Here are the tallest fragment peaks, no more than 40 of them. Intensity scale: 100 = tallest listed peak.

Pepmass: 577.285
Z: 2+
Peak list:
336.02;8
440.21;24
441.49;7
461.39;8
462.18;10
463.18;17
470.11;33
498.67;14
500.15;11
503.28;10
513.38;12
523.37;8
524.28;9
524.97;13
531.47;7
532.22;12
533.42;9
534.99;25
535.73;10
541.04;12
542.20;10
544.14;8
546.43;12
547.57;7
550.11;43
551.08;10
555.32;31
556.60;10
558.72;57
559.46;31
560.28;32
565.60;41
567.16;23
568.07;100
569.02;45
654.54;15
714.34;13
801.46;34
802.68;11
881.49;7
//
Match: (+57.02)-TGHFVDQHR, 0.45; else TGH(+57.02)FVDQHR, 0.40
Same sequence; the site is what is uncertain.
Observed mass: 1152.555 Da
Fragment assignments for the first candidate: 440.21 (y3), 555.32 (y4), 801.46 (y6), 470.11 (y7(2+)), 500.15 (b4), 714.34 (b6), 568.07 (prec-H2O(2+))

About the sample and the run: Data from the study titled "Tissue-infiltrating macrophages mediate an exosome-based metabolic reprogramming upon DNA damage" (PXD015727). Organism(s): Mus musculus. Sample conditions: run type: fraction series; material: bone marrow-derived macrophage conditioned medium; medium: serum-free medium; time: 24 hours culture; extract: SDS-PAGE gel slices, in-gel trypsin digest. Digest: trypsin. These spectra were measured on LTQ Orbitrap. Fragment tolerance: 0.5 m/z.